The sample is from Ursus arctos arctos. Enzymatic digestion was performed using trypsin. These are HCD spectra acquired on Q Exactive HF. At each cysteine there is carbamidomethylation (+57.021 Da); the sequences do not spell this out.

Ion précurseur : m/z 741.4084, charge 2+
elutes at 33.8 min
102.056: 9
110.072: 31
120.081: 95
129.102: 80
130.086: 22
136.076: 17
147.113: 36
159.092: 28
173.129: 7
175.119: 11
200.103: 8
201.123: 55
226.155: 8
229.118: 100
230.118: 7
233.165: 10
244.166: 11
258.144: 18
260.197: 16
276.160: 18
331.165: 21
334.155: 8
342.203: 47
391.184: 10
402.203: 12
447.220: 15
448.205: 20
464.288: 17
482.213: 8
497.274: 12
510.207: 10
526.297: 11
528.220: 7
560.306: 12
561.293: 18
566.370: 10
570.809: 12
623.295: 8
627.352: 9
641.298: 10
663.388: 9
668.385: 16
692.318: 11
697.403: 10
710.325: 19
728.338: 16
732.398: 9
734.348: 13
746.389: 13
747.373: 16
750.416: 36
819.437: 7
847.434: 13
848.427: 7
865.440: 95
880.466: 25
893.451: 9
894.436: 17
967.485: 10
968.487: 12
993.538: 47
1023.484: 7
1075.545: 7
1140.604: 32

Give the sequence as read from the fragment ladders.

The precursor m/z of 741.4084 at charge 2+ translates to a neutral mass of 1480.802 Da.

y series, read from the C-terminus, starting from water plus a proton (19.018):
y1 147.113: +128.095 = K
y2 260.197: +113.084 = L/I
y4 464.288: +204.091 = tentatively F + G, order unknown
y6 663.388: +199.100 = tentatively A + Q, order unknown
y7 750.416: +87.028 = S
y8 865.440: +115.024 = D
y9 993.538: +128.098 = K
y10 1140.604: +147.066 = F
MH+ minus the last y ion: 341.21 = a gap, left open

b series, read from the N-terminus, beginning at a proton (1.007):
b2 229.118: +228.111 = tentatively D + L/I, or E + V, or M + P, order unknown
b3 342.203: +113.085 = L/I
b? 732.398: +390.195 = a gap, left open
b? 819.437: +87.039 = S
b? 1075.545: +256.108 = maybe Q + Q
From the last b ion to the whole peptide (MH+ - H2O): 388.25 = a gap, left open

b 1075.545 plus y 464.288 differs from the neutral mass plus two protons by 57.02 = G
b 1075.545 plus y 260.197 differs from the neutral mass plus two protons by 147.07 = F

The steps fix [228.111]LFKDS[199.100]GFLK, where a mass stands for residues that they leave open. L is written for L/I.

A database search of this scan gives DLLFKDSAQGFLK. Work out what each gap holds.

228.111: DL, 228.111 by calculation
199.100: AQ, 199.096 by calculation
Peptide mass: 1480.793 Da (calculated).

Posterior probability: 0.90
Ion assignments: 147.113 [y1]; 260.197 [y2]; 464.288 [y4]; 663.388 [y6]; 750.416 [y7]; 865.440 [y8]; 993.538 [y9]; 497.274 [y9^2+]; 1140.604 [y10]; 570.809 [y10^2+]; 627.352 [y11^2+]; 229.118 [b2]; 342.203 [b3]; 732.398 [b6]; 819.437 [b7]; 1075.545 [b10]; 129.102 [y1-H2O]; 130.086 [y1-NH3]; 847.434 [y8-H2O]; 848.427 [y8-NH3]; 201.123 [a2]; 200.103 [AQ internal]; 120.081 [F immonium]